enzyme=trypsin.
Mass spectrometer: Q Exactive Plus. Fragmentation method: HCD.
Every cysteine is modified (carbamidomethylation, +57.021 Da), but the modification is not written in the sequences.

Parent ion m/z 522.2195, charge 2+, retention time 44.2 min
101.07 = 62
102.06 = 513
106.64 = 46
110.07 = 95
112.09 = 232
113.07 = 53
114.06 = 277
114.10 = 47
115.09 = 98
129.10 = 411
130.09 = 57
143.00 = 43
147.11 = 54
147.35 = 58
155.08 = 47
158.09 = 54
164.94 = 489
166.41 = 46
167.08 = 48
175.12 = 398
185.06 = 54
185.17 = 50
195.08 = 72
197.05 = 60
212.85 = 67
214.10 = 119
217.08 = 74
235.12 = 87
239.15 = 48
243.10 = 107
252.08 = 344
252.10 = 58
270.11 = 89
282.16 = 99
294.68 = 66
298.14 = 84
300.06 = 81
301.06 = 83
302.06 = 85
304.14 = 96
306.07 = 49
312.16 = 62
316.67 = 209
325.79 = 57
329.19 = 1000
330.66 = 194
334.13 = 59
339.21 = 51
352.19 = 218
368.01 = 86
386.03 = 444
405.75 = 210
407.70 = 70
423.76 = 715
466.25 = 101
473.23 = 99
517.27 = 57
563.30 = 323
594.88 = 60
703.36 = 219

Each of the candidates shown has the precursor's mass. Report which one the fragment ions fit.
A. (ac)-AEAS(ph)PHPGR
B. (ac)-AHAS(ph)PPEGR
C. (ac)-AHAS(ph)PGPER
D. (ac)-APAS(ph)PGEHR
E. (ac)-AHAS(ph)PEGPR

A, namely (ac)-AEAS(ph)PHPGR. The matched b and y ions number 7 for A, 2 for B, 2 for C, 2 for D and 3 for E.

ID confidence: confident, 99%
Peaks accounted for: 102.06 immonium E; 110.07 immonium H; 112.09 immonium R-NH3; 114.06 b1; 158.09 y1-NH3; 175.12 y1; 243.10 b2; 282.16 y5 2+; 312.16 y3-NH3; 316.67 y6-H3PO4 2+; 329.19 y3; 352.19 y7-H3PO4 2+; 466.25 y4; 473.23 precursor-H3PO4 2+; 563.30 y5; 703.36 y7-H3PO4